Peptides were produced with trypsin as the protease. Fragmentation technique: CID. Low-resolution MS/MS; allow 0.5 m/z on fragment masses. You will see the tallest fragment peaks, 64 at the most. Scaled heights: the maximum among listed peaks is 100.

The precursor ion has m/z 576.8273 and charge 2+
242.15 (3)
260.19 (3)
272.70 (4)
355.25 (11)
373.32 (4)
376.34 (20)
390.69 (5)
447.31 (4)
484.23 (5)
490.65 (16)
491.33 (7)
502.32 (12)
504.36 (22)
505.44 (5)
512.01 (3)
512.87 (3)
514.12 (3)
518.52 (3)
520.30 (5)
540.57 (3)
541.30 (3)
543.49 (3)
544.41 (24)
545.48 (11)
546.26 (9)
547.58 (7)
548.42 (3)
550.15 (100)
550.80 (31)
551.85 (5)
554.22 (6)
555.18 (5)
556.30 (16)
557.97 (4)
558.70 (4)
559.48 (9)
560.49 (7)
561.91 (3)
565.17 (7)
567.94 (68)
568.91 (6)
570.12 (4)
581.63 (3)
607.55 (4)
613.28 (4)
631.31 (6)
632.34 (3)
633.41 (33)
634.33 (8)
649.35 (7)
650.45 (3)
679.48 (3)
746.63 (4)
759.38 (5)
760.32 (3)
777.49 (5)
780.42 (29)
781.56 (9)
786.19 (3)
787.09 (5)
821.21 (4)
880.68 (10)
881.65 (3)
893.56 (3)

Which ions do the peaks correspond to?
242.15  b3-H2O
260.19  b3
355.25  b4-H2O
373.32  b4
376.34  y1
502.32  b5-H2O
504.36  y2
505.44  y2 isotope
520.30  b5
567.94  precursor-H2O^2+
631.31  b6-H2O
632.34  b6-H2O isotope
633.41  y3
634.33  y3 isotope
649.35  b6
650.45  b6 isotope
759.38  b7-H2O
777.49  b7
780.42  y4
781.56  y4 isotope
893.56  y5

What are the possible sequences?
#1 TASLFEQK(+229.16) - 99%